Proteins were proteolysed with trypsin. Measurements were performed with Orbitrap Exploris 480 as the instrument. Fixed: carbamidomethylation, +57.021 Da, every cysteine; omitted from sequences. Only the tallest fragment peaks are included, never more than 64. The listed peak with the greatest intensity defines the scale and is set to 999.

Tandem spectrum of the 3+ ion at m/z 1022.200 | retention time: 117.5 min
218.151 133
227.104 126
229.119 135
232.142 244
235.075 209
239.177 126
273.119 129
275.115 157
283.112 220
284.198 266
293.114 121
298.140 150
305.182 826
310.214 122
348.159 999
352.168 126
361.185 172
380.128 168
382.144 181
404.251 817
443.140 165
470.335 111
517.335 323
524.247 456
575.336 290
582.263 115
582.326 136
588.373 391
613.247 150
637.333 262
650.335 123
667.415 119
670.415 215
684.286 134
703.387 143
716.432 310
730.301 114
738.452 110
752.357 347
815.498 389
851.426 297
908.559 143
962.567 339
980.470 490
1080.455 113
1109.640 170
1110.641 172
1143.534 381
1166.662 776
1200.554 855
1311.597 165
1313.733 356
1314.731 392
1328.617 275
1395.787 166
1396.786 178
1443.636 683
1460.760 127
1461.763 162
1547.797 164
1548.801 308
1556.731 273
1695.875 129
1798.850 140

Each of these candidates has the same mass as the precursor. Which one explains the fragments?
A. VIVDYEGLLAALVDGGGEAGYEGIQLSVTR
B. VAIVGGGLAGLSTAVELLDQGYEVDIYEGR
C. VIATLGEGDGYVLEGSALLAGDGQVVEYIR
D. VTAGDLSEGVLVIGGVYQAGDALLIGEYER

Option: B; peptide: VAIVGGGLAGLSTAVELLDQGYEVDIYEGR. Matching the b and y ions to the spectrum gives 0 for A, 18 for B, 1 for C and 0 for D.

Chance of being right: 0.99
Assignments: y(2) at 232.142, y(3) at 361.185, y(4) at 524.247, y(5) at 637.333, y(6) at 752.357, y(7) at 851.426, y(8) at 980.470, y(9) at 1143.534, y(10) at 1200.554, y(11) at 1328.617, y(12) at 1443.636, y(13) at 1556.731, y(15) at 1798.850, b(3) at 284.198, b(8) at 667.415, b(9) at 738.452, b(11) at 908.559, b(16) at 1395.787, y(11)-NH3 at 1311.597, b(16) iso1 at 1396.786